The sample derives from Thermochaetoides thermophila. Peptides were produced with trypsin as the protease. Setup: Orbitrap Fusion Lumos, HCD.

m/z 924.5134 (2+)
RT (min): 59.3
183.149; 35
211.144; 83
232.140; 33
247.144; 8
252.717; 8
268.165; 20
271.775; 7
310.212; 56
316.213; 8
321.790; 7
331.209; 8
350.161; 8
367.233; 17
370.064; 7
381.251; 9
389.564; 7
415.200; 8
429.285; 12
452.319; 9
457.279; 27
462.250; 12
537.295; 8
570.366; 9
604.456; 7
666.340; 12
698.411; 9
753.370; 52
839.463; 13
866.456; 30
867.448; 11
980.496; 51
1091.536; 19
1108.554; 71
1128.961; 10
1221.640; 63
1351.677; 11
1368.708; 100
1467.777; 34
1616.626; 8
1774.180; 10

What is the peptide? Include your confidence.
GIPLVFLQNISGFMVGR
Certainty: 0.99

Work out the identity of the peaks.
183.149 internal IP-CO, 211.144 internal IP, 232.140 y2, 247.144 internal VF, 268.165 b3, 310.212 internal PLV, 331.209 y3, 381.251 b4, 457.279 internal PLVF, 462.250 y4, 570.366 internal PLVFL, 666.340 y6, 753.370 y7, 839.463 y15^2, 866.456 y8, 980.496 y9, 1091.536 y10-NH3, 1108.554 y10, 1221.640 y11, 1351.677 y12-NH3, 1368.708 y12, 1467.777 y13

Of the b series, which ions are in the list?
b3 and b4.

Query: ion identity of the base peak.
m/z 1368.708 corresponds to y12, i.e. the last 12 residues (FLQNISGFMVGR), charge 1+.

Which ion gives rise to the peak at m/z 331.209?
The ion observed at m/z 331.209 is y3. It represents the last 3 residues (VGR), charge 1+.